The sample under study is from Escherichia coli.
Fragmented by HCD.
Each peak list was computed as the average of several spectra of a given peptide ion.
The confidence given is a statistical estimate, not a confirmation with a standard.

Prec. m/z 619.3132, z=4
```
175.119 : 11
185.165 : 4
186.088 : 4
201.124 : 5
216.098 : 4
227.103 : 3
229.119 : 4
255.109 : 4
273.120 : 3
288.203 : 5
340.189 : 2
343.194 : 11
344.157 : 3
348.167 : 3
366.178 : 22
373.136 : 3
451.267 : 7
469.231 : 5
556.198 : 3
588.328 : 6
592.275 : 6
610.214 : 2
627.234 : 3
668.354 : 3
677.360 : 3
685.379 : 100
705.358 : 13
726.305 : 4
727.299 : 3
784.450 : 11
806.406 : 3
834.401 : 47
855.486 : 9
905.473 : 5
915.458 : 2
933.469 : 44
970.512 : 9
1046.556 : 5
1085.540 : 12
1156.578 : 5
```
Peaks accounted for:
175.119 y1 +R
288.203 y2 +L
451.267 y3 +Y
588.328 y4 +H
685.379 y5 +P
343.194 y5++
784.450 y6 +V
855.486 y7 +A
970.512 y8 +D
1085.540 y9 +D
1156.578 y10 +A
229.119 b2 +DL
366.178 b3 +H
592.275 b5 +PE
705.358 b6 +L
834.401 b7 +E
933.469 b8 +V
1046.556 b9 +I
668.354 y5-NH3
348.167 b3-H2O
915.458 b8-H2O
201.124 a2
677.360 a6
806.406 a7
905.473 a8
186.088 int. NA
216.098 int. TN
227.103 int. PE
255.109 int. GTN-H2O
273.120 int. GTN
340.189 int. PEL
344.157 int. GTNA
373.136 int. ADDA
469.231 int. PELE
Call: DLHPELEVIGTNADDAVPHYLR [0.99]
Modifications: none
Calculated monoisotopic mass: 2473.2238 Da
Bonds covered: 17 of 21
From protein: Pyridoxal phosphate phosphatase YigL (yigL, P27848)
Protein positions: 240-261
Order taken from the database: D1-L2, P4-E5, G10-N12